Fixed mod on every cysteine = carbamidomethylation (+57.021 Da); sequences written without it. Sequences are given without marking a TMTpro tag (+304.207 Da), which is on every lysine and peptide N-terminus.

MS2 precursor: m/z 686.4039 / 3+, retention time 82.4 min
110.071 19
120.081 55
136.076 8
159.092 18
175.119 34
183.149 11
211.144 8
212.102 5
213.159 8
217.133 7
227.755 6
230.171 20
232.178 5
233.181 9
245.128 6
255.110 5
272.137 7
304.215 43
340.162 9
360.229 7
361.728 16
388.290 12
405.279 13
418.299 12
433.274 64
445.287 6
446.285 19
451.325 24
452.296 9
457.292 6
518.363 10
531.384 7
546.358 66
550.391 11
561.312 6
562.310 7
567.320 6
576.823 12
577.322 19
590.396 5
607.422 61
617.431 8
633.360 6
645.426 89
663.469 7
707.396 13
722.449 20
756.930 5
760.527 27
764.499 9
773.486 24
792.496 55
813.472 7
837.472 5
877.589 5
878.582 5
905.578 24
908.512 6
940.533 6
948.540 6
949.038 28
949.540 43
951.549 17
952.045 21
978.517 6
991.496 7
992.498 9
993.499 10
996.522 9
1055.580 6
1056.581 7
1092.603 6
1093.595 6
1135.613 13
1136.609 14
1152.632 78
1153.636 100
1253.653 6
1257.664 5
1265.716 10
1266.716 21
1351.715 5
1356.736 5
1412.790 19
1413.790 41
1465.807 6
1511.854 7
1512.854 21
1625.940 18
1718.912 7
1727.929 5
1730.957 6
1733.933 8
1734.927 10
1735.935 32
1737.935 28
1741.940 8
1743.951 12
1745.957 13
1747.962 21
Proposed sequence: QLVFLPFADDKR
Chance of being right: 99%
Elemental formula: C84[13C]14H155N19[15N]4O24 | Monoisotopic mass: 2056.1966 Da | Intensity explained: 54% | Bonds covered: 11 of 11 | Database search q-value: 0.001 | Protein match: X-ray repair cross-complementing protein 6 (XRCC6, P12956) | Location: 433-444 | Residues the ladder does not order: none
Annotated peaks:
175.119  y1
607.422  y2
304.215  y2^2
722.449  y3
361.728  y3^2
837.472  y4
908.512  y5
1055.580  y6
1152.632  y7
576.823  y7^2
1265.716  y8
633.360  y8^2
1412.790  y9
1511.854  y10
433.274  b1
546.358  b2
645.426  b3
792.496  b4
905.578  b5
590.396  y2-NH3
1135.613  y7-NH3
405.279  a1
518.363  a2
617.431  a3
764.499  a4
877.589  a5
183.149  internal LP-CO
211.144  internal LP
213.159  internal LV
217.133  internal PF-CO
245.128  internal PF
360.229  internal LVF
978.517  internal PFADDK
120.081  F immonium
1056.581  y6 13C
1136.609  y7-NH3 13C
1153.636  y7 13C

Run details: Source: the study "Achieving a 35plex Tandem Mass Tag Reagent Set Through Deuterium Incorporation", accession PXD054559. Organism(s): Homo sapiens. Experimental condition: material: cells. Proteins were proteolysed with trypsin. The spectra were recorded with HCD fragmentation.